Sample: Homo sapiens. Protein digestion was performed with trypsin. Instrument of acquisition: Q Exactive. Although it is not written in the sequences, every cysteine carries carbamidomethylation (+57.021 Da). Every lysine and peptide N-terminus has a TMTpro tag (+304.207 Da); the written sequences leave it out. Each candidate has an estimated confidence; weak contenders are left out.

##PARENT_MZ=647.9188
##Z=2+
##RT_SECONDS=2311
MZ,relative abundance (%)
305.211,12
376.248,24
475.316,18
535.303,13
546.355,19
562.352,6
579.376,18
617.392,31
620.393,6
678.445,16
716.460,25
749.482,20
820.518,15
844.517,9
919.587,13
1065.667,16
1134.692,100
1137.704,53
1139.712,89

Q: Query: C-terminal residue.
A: Lysine, written K.

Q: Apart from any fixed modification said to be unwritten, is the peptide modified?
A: The answer is no.

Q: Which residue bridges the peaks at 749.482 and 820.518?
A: With a residue mass of 71.037, alanine (A) matches the gap of 71.036.

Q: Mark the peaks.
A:
579.376  y2 +QK
678.445  y3 +V
749.482  y4 +A
820.518  y5 +A
919.587  y6 +V
376.248  b1 +A
475.316  b2 +V
546.355  b3 +A
617.392  b4 +A
716.460  b5 +V
844.517  b6 +Q
562.352  y2-NH3
305.211  cleaved tag

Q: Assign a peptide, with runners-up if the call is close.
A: AVAAVQK
ID confidence: high